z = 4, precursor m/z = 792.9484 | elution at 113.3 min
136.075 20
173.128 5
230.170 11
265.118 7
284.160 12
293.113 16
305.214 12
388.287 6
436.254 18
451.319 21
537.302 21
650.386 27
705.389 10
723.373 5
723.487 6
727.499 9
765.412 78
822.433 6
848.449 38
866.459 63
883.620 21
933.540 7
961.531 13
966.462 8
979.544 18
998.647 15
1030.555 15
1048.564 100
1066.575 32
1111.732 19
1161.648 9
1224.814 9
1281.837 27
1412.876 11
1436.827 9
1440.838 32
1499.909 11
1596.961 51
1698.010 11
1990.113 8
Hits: {"[TMTpro]-MTLDTLSIYETPSMGLLDK[TMTpro]K[TMTpro]": "99%"}
Modifications: a TMTpro tag on the N-terminus, a TMTpro tag on K19 and a TMTpro tag on K20; Molecular formula: C123[13C]21H241N25[15N]6O42S2; Calculated monoisotopic mass: 3167.7643 Da; Precursor mass error: +0.0 ppm; Explained intensity: 83%; Source protein: Eukaryotic translation initiation factor 3 subunit B (Eif3b, Q8JZQ9); Species: Mus musculus; Order not shown by the fragments: Y9-E10
Interpreted peaks: 451.319 is y_1+, 883.620 is y_2+, 998.647 is y_3+, 1111.732 is y_4+, 1224.814 is y_5+, 1281.837 is y_6+, 1412.876 is y_7+, 1499.909 is y_8+, 1596.961 is y_9+, 1698.010 is y_10+, 1990.113 is y_12+, 436.254 is b_1+, 537.302 is b_2+, 650.386 is b_3+, 765.412 is b_4+, 866.459 is b_5+, 979.544 is b_6+, 1066.575 is b_7+, 848.449 is b_5-H2O+, 961.531 is b_6-H2O+, 1048.564 is b_7-H2O+, 1161.648 is b_8-H2O+, 265.118 is int(YE-CO), 293.113 is int(YE), 136.075 is Y immonium, 305.214 is whole tag

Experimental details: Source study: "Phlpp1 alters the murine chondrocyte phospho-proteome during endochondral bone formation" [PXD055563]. Sample organism: Mus musculus. Sample details: material: chondrocytes; extract: total protein (unenriched); fraction: 03. Proteolysis: trypsin. Instrument = Orbitrap Fusion Lumos.